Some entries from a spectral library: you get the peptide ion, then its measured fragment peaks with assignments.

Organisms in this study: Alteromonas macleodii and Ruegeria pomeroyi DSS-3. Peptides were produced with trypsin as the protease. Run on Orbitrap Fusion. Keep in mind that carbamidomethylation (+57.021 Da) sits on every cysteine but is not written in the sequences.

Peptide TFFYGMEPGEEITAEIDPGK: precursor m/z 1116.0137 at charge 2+
m/z 301.186 I 100 <y3>
m/z 1355.668 I 93 <y13>
m/z 249.123 I 78 <b2>
m/z 1055.490 I 58
m/z 221.128 I 49 <a2>
m/z 396.192 I 37 <b3>
m/z 413.166 I 26 <EPGE internal>
m/z 827.377 I 23
m/z 526.250 I 21 <PGEEI internal>
m/z 830.425 I 20 <y8>
m/z 416.215 I 19 <y4>
m/z 283.143 I 18 <FY-CO internal>
m/z 368.160 I 18 <FYG internal>
m/z 1672.777 I 17 <y16>
m/z 940.463 I 14
m/z 186.123 I 14 <y2-H2O>
m/z 284.123 I 13 <EPG internal>
m/z 658.341 I 12 <y6>
m/z 598.267 I 12 <b5-H2O>
m/z 1485.716 I 12 <y14 13C>
m/z 204.134 I 11 <y2>
m/z 1484.709 I 11 <y14>
m/z 397.201 I 10
m/z 729.377 I 10 <y7>
m/z 311.139 I 10 <FY internal>
m/z 529.297 I 10 <y5>
m/z 481.173 I 9 <YGME internal>
m/z 627.297 I 8 <PGEEIT internal>
m/z 943.518 I 8
m/z 221.095 I 8
m/z 698.335 I 8
m/z 351.169 I 8
m/z 395.155 I 7
m/z 1258.619 I 7 <y12>
m/z 189.069 I 7 <GM internal>
m/z 295.144 I 7 <FF internal>
m/z 609.289 I 7
m/z 352.132 I 7 <YGM internal>
m/z 214.118 I 7
m/z 858.343 I 7 <b7-H2O>
m/z 524.197 I 7
m/z 261.090 I 7 <ME internal>
m/z 378.180 I 6 <b3-H2O>
m/z 1466.704 I 6 <y14-H2O>
m/z 287.139 I 6
m/z 678.337 I 6 <y13++>
m/z 680.324 I 6
m/z 187.071 I 6 <GE internal>
m/z 1072.560 I 6 <y10>
m/z 434.211 I 6
m/z 1259.639 I 6
m/z 318.111 I 6 <GME internal>
m/z 809.364 I 6
m/z 498.259 I 5
m/z 1037.481 I 5
m/z 283.176 I 5 <y3-H2O>
m/z 155.081 I 5 <PG internal>
m/z 367.162 I 5
m/z 600.244 I 5
m/z 185.128 I 5
m/z 451.200 I 5
m/z 1615.743 I 5 <y15>
m/z 325.187 I 5
m/z 1337.643 I 5
Est. probability: 0.99

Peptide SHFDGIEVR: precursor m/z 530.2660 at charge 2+
m/z 400.229 I 100
m/z 225.098 I 63 <b2>
m/z 612.308 I 51
m/z 835.430 I 47 <y7>
m/z 175.119 I 44 <y1>
m/z 288.202 I 42
m/z 656.371 I 33
m/z 573.334 I 30 <y5>
m/z 201.087 I 28
m/z 274.187 I 21 <y2>
m/z 187.144 I 20
m/z 688.363 I 19 <y6>
m/z 297.118 I 18
m/z 215.138 I 17
m/z 500.283 I 15
m/z 348.154 I 14
m/z 706.326 I 14
m/z 173.092 I 14
m/z 633.323 I 14
m/z 208.071 I 13
m/z 757.419 I 13
m/z 521.272 I 13
m/z 219.149 I 12
m/z 618.287 I 12
m/z 197.103 I 12 <a2>
m/z 504.279 I 10
m/z 158.092 I 10 <y1-NH3>
m/z 689.357 I 10
m/z 341.146 I 10
m/z 711.381 I 9
m/z 201.123 I 9
m/z 746.401 I 8
m/z 186.087 I 8
m/z 197.128 I 8
m/z 486.750 I 8 <y8++>
m/z 271.176 I 8
m/z 306.658 I 8
m/z 372.167 I 8 <b3>
m/z 628.316 I 8
m/z 330.145 I 7
m/z 272.172 I 7
m/z 183.076 I 7
m/z 371.239 I 7
m/z 741.403 I 7
m/z 246.181 I 7
m/z 389.250 I 7
m/z 169.061 I 6
m/z 166.061 I 6
m/z 255.147 I 6
m/z 254.150 I 6
m/z 195.087 I 6
m/z 152.081 I 6
m/z 243.135 I 6
m/z 318.182 I 6
m/z 179.092 I 5
m/z 383.202 I 5
m/z 302.150 I 5
m/z 229.118 I 5
m/z 858.444 I 5
m/z 183.113 I 5
m/z 269.124 I 5
m/z 634.317 I 5
m/z 177.102 I 5
m/z 205.097 I 5
Est. probability: 0.99

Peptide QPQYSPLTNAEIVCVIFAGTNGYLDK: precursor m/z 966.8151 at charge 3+
m/z 867.420 I 100 <y8>
m/z 1085.524 I 72 <y10>
m/z 615.293 I 66
m/z 938.457 I 64 <y9>
m/z 1229.578 I 62 <b11>
m/z 1198.607 I 56 <y11>
m/z 550.772 I 49
m/z 337.150 I 46 <b3-NH3>
m/z 671.835 I 40
m/z 260.106 I 34 <VC internal>
m/z 262.140 I 32 <y2>
m/z 587.246 I 31 <b5-NH3>
m/z 375.224 I 29 <y3>
m/z 205.100 I 29
m/z 157.097 I 28
m/z 232.111 I 26 <VC-CO internal>
m/z 721.373 I 26
m/z 595.309 I 24 <y5>
m/z 1212.566 I 24 <b11-NH3>
m/z 282.180 I 23
m/z 908.949 I 23
m/z 810.396 I 21 <y7>
m/z 1211.558 I 21 <b11-H2O>
m/z 1458.716 I 20 <y13 13C>
m/z 542.265 I 20
m/z 1457.705 I 20 <y13>
m/z 233.095 I 20
m/z 606.784 I 19
m/z 626.315 I 19 <PLTNAE internal>
m/z 814.414 I 19 <b7>
m/z 709.351 I 18 <y6>
m/z 1342.656 I 18 <b12>
m/z 373.191 I 18 <IVC internal>
m/z 604.269 I 17 <b5>
m/z 315.130 I 15 <NAE internal>
m/z 541.764 I 15
m/z 201.087 I 15 <AE internal>
m/z 606.285 I 14
m/z 506.248 I 14
m/z 1297.683 I 14 <y12>
m/z 212.103 I 14
m/z 1441.701 I 13
m/z 359.173 I 13 <VCV internal>
m/z 663.324 I 13
m/z 1100.539 I 13 <b10>
m/z 850.400 I 12 <y8-NH3>
m/z 500.218 I 12 <b4-NH3>
m/z 1291.608 I 12
m/z 1083.513 I 12 <b10-NH3>
m/z 1029.507 I 12 <b9>
m/z 1041.566 I 12
m/z 849.414 I 11 <y8-H2O>
m/z 586.265 I 11 <b5-H2O>
m/z 401.287 I 11
m/z 915.458 I 11 <b8>
m/z 175.119 I 11
m/z 731.401 I 11
m/z 533.258 I 11
m/z 1343.644 I 11
m/z 1424.714 I 10 <b13-NH3>
m/z 268.166 I 10
m/z 1510.746 I 10
m/z 1324.656 I 10 <b12-H2O>
m/z 898.439 I 10 <b8-NH3>
Est. probability: 0.99